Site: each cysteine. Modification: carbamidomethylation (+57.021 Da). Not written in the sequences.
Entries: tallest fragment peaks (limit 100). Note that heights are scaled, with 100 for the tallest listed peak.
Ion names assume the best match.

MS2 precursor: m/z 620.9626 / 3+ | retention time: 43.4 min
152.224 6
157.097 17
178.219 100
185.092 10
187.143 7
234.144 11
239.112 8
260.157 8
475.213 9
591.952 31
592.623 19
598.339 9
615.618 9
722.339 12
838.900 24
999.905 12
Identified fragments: 234.144 [y2 +SK]; 598.339 [y5 +HQV]; 838.900 [y13²⁺]; 591.952 [y14³⁺ +P]; 185.092 [b2 +SP]; 157.097 [a2]
Rank 1: SPSDEYK[GG]DNLHQVSK (prob. 60%); else something unlisted (prob. 40%)
Neutral mass: 1859.866 Da

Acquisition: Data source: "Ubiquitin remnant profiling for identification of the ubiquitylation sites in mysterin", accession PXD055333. The specimen is from Homo sapiens. Sample details: strain: HEK293T; material: cells; genotype: mysterin RING finger mutant (H4014N) overexpression; extract: K-ε-GG ubiquitin remnant peptide enrichment. Protease: trypsin. Recorded with HCD fragmentation (instrument: Orbitrap Fusion Lumos).